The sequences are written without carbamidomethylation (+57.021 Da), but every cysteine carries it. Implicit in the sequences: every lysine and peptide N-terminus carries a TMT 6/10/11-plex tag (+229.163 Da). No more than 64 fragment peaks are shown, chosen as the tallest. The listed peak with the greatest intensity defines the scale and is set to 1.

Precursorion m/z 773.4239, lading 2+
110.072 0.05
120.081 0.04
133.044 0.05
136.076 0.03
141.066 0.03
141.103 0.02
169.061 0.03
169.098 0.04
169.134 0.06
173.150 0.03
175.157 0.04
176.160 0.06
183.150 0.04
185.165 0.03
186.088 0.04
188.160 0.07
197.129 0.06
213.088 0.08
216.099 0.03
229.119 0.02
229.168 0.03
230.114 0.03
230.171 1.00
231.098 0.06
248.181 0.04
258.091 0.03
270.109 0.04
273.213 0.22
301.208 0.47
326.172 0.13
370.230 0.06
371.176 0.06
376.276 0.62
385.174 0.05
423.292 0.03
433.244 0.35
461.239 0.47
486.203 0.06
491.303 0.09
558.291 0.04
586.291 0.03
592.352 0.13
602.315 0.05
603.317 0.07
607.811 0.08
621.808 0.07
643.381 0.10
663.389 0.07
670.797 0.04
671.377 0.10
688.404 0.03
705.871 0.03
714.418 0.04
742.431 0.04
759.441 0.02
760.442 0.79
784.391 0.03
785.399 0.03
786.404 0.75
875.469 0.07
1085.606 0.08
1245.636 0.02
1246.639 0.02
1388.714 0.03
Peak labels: y1+ (376.276); y2+ (491.303); y3+ (592.352); y4+ (663.389); y5+ (760.442); y6+ (875.469); y8+ (1085.606); y9+ (1245.636); b1+ (301.208); b2+ (461.239); b3+ (558.291); b4+ (671.377); b5+ (786.404); y5-H2O+ (742.431); a1+ (273.213); a2+ (433.244); a4+ (643.381); internal-PA-CO (141.103); internal-PA (169.098); internal-DP (213.088); internal-LD (229.119); internal-CP (258.091); internal-PLD (326.172); internal-CPL (371.176); internal-DPAT (385.174); internal-CPLD (486.203); imm(C(cam)) (133.044); cleaved tag (230.171); y9+ M+1 (1246.639)
Candidates:
#1 ACPLDPATN[Deamidated]K: 99%
Mods: deamidation on N9
Formula: C61[13C]8H114N14[15N]2O21S
Theoretical neutral mass: 1544.8274 Da
Intensity explained: 81%
Backbone bonds with an ion: 9 of 9
Source protein: Laminin subunit alpha-2 (Lama2, Q60675)
Taxon: Mus musculus
Measured neutral mass: 1544.833 Da

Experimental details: Source organism: Mus musculus.